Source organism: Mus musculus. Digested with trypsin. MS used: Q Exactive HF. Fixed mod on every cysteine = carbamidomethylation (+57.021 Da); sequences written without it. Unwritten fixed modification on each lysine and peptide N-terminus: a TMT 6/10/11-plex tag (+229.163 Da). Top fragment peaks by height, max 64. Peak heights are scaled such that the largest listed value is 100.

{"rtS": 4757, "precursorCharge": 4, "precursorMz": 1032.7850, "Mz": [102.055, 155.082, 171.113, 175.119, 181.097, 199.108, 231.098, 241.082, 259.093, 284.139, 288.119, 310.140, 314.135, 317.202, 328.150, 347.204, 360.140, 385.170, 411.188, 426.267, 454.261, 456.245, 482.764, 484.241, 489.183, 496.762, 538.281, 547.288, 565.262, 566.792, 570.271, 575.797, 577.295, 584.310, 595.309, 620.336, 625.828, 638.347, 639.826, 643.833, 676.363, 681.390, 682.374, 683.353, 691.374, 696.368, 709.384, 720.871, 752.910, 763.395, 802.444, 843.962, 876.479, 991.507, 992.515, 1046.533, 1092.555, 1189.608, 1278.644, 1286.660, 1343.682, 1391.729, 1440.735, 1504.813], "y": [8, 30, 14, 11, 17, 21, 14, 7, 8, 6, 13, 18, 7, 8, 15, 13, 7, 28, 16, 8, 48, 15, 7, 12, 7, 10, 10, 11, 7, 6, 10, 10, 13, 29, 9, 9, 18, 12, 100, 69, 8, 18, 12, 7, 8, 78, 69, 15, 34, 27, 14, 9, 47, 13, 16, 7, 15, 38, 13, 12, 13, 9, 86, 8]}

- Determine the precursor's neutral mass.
  First m/z − 1.00728, then × 4: 4127.111 Da.

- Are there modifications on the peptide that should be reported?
  No, there is none to report.

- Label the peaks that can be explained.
  175.119 is y1; 347.204 is y3; 577.295 is y5; 676.363 is y6; 763.395 is y7; 876.479 is y8; 991.507 is y9; 1092.555 is y10; 1189.608 is y11; 595.309 is y11^2+; 1286.660 is y12; 643.833 is y12^2+; 1343.682 is y13; 1440.735 is y14; 720.871 is y14^2+; 317.202 is b1; 454.261 is b2; 638.347 is b4; 709.384 is b5; 992.515 is b7; 496.762 is b7^2+; 547.288 is b8^2+; 575.797 is b9^2+; 1278.644 is b10; 639.826 is b10^2+; 1391.729 is b11; 696.368 is b11^2+; 1504.813 is b12; 752.910 is b12^2+; 802.444 is b13^2+; 1046.533 is b17^2+; 620.336 is b4-H2O; 691.374 is b5-H2O; 538.281 is b8-H2O^2+; 566.792 is b9-H2O^2+; 843.962 is b14-H2O^2+; 426.267 is a2; 681.390 is a5; 155.082 is PG internal; 171.113 is PT-CO internal; 181.097 is PT-H2O internal; 199.108 is PT internal; 231.098 is TE internal; 241.082 is EE-H2O internal; 259.093 is EE internal; 284.139 is PW internal; 288.119 is TEG internal; 310.140 is EPT-H2O internal; 314.135 is PTD internal; 328.150 is EPT internal; 360.140 is TEE internal; 385.170 is PTEG internal; 411.188 is PPTD internal; 484.241 is PTEGV internal; 489.183 is TEEE internal; 565.262 is PGPPTD internal; 570.271 is PWTGQ internal; 683.353 is PWTGQI internal; 102.055 is imm(E)

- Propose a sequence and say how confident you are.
    SHPSAPWTGQIIVTEEEPTEGVIPGPPTDLSVTEATR [secure, 99%]

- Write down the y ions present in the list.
  y1, y3, y5, y6, y7, y8, y9, y10, y11, y12, y13 and y14.

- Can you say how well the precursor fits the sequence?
  Calc. m/z 1032.7798, error +5.0 ppm.

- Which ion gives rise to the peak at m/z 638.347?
  The peak at m/z 638.347 is assigned to b4, which represents the first 4 residues (SHPS), charge 1+.

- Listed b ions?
  b1, b2, b4, b5, b7, b8, b9, b10, b11, b12, b13 and b17.